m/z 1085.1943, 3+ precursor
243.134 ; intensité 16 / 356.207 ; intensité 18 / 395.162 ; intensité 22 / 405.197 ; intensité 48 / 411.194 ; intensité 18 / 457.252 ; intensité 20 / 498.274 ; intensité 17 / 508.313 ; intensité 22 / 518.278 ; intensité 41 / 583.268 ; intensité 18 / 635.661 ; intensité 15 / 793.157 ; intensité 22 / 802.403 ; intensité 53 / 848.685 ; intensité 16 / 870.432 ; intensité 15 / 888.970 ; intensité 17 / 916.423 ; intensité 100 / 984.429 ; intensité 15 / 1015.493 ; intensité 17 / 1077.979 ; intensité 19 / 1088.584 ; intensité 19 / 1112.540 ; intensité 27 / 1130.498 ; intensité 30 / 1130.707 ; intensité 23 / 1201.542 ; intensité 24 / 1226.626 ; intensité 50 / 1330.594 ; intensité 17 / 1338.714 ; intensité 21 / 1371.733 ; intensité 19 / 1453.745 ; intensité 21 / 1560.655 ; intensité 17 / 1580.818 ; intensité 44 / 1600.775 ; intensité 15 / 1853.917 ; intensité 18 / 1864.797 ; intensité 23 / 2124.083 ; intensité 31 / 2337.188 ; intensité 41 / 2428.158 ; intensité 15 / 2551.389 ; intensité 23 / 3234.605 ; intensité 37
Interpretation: ELIGLDNIDEILNQITEEADVDPADLEEK
Reliability: 0.90
Alternative assignments: none
Monoisotopic mass: 3252.5773 Da | Explained intensity: 39% | Measured neutral mass: 3252.561 Da | Residues whose order the peaks leave open: E1-L2, I3-E10, N13-Q14, I15-E17, D22-D25, E27-K29
Peak identities:
b2 243.134
y3 405.197
b5-H2O 508.313
y4 518.278
y8 916.423
y9 1015.493
b10 1112.540
y11 1201.542
y12 1330.594
b12 1338.714
b14 1580.818
b19 2124.083

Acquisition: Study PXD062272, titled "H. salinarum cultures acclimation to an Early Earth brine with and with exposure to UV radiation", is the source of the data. The sample was taken from Halobacterium salinarum NRC-1. Cell envelopes isolated by ultracentrifugation and sucrose gradient; proteins isolated by methanol/chloroform/water extraction, then reduced, alkylated, trypsin-digested and C18-desalted; reversed-phase UHPLC on ESI-Q-TOF (maXis II), positive mode, data-dependent MS/MS. Conditions of this sample: strain: NRC-1; material: cell envelope extract; extract: cell envelope proteins, tryptic digest. Peptides were generated by digestion with trypsin. The spectra were recorded on maXis.